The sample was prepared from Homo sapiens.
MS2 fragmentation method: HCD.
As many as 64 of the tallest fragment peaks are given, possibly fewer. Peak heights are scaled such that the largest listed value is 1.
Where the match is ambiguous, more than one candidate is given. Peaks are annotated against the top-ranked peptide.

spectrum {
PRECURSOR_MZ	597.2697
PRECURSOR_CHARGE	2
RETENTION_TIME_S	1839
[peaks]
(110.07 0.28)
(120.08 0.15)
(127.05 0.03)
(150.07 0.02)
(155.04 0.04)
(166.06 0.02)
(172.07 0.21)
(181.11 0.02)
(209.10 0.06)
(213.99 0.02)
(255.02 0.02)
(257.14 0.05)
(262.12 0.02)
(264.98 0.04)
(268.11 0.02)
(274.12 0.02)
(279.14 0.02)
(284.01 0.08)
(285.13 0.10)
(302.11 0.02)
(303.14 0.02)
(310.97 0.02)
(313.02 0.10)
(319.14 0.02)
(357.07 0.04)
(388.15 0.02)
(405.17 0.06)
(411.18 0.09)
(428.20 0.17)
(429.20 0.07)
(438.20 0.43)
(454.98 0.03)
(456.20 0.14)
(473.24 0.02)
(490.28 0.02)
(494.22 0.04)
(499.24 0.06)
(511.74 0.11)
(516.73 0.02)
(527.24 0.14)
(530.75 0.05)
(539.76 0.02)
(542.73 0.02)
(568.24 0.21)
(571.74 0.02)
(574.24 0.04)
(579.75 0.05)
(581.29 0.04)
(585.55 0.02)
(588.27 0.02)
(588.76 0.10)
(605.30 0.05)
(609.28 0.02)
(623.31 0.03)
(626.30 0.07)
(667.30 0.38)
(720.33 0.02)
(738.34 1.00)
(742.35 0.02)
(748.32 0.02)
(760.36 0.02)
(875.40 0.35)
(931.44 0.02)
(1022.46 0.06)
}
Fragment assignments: {"405.17": "y3+ +RDD", "568.24": "y4+ +Y", "667.30": "y5+ +V", "738.34": "y6+ +A", "875.40": "y7+ +H", "438.20": "y7++", "1022.46": "y8+ +F", "511.74": "y8++", "172.07": "b2+ +GN", "319.14": "b3+ +F", "456.20": "b4+ +H", "527.24": "b5+ +A", "626.30": "b6+ +V", "473.24": "b8++ +YR", "530.75": "b9++ +D", "388.15": "y3-NH3+", "720.33": "y6-H2O+", "429.20": "y7-H2O++", "155.04": "b2-NH3+", "302.11": "b3-NH3+", "609.28": "b6-NH3+", "428.20": "a4+", "499.24": "a5+", "588.27": "precursor-H2O++", "588.76": "precursor-NH3++", "181.11": "int HA-CO", "209.10": "int HA", "257.14": "int FH-CO", "262.12": "int NF", "285.13": "int FH", "490.28": "int AVYR", "110.07": "imm(H)", "120.08": "imm(F)"}
Call: GNFHAVYRDD
Reliability: near certain
PTMs: none | Chemical formula: C52H72N16O17 | Calculated mass: 1192.5261 Da | Error: -1.1 ppm | Share of listed intensity explained: 82% | Organism: Homo sapiens | Observed mass: 1192.525 Da